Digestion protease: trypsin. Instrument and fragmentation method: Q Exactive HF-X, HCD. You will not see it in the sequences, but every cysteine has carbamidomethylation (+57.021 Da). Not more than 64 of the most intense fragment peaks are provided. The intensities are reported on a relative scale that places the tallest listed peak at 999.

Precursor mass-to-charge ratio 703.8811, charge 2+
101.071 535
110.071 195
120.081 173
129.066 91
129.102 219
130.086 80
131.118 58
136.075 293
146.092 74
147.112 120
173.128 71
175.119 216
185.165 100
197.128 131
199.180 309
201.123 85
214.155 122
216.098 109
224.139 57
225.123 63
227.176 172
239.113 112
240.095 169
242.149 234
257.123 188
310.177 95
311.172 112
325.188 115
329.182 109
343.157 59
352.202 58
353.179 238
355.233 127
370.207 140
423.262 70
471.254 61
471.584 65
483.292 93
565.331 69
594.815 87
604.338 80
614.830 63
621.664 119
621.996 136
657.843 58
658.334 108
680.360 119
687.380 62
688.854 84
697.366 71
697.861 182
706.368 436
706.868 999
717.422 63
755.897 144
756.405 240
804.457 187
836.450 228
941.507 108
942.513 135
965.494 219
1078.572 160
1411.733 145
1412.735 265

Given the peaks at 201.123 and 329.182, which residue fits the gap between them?
Gap 128.059: glutamine (Q), residue mass 128.059.

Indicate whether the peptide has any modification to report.
No modifications to list.

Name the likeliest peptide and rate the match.
LSQLEGVDAALYK, high, 99%

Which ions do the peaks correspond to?
101.071 Q immonium; 136.075 Y immonium; 836.450 y8; 129.102 y1-18; 965.494 y9; 1078.572 y10; 147.112 y1; 680.360 y6; 311.172 b3-18; 329.182 b3; 310.177 y2; 594.815 y11-18^2; 201.123 b2; 130.086 y1-17; 173.128 a2; 423.262 y3; 565.331 y5